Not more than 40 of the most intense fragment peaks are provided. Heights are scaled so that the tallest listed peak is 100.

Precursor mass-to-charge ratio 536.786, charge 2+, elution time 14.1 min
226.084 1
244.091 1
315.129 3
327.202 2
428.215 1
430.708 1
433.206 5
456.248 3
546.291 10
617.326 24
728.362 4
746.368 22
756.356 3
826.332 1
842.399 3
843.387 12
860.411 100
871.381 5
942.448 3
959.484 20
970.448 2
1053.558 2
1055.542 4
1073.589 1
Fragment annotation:
- y3, 433.206
- y4, 546.291
- y5, 617.326
- y6, 746.368
- y7, 860.411
- y7^2, 430.708
- y8, 959.484
- b3, 327.202
- b4, 456.248
- y6-18, 728.362
- y7-18, 842.399
- y7-17, 843.387
- y8-17, 942.448
- int NE-18, 226.084
- int NE, 244.091
- int NEA, 315.129
- int NEAL, 428.215
Suggested sequence: LVNEALEER
Estimated confidence: 99%
Next best: -
Modifications: none | Elemental formula: C45H77N13O17 | Share of listed intensity explained: 93% | Bonds covered: 6 of 8 | Protein match: Glycerol-3-phosphate dehydrogenase (AM587_10005591, W2GX94) | Location: 138-146

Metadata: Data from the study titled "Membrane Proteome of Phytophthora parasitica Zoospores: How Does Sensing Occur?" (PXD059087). The sample comes from Phytophthora nicotianae. Sample conditions: material: zoospore cell body membrane fraction; time: zoospore stage; medium: V8 liquid medium, then 2% water agar for 7 days, zoospores released in water; extract: membrane-enriched (Mem-PER), SDS-PAGE gel band in-gel tryptic digest. The protein sample was treated with trypsin for digestion. Data acquired on timsTOF Pro.